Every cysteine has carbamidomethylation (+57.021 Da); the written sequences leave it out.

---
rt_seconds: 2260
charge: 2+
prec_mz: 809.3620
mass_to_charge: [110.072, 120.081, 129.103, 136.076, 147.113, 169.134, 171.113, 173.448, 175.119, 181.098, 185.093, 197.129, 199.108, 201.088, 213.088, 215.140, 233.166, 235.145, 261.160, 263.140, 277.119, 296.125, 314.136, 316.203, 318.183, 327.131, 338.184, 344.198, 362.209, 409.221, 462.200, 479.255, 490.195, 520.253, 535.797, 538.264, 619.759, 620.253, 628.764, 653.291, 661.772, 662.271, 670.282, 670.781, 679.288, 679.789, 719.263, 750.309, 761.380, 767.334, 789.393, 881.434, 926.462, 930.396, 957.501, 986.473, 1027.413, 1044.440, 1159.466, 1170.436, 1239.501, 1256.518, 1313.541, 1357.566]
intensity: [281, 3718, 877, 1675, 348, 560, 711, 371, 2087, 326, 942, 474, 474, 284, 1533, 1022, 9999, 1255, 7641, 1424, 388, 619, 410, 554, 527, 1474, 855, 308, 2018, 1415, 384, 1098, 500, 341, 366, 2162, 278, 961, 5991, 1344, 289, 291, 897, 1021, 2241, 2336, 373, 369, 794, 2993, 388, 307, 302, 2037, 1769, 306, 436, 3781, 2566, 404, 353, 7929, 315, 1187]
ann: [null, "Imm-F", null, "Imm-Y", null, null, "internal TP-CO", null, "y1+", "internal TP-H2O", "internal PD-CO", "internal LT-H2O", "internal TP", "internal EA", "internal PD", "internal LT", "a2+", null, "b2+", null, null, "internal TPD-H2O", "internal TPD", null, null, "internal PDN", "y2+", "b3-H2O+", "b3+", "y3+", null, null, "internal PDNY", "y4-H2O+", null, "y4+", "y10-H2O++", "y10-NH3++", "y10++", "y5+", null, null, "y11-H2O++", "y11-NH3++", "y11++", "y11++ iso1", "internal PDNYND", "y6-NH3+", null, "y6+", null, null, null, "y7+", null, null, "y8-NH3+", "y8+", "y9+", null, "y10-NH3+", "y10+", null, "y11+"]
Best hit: FLTPDNYNDEAYR [99%]
Mods: none
Elemental formula: C72H100N18O25
Mass error: -0.8 ppm
Bond coverage: 11 of 12
Residues the ladder does not order: F1-L2

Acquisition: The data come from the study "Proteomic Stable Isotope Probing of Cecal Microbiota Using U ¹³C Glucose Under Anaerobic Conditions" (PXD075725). Recorded for this sample: organism: mouse cecal microbiota; treatment: 100% U-13C glucose labelling; medium: deoxygenated M9 medium with 0.3 g/L sodium thioglycolate; setting: anaerobic incubation. The proteins were cleaved with trypsin. The instrument in this experiment was Orbitrap Fusion Lumos; ions were fragmented by HCD.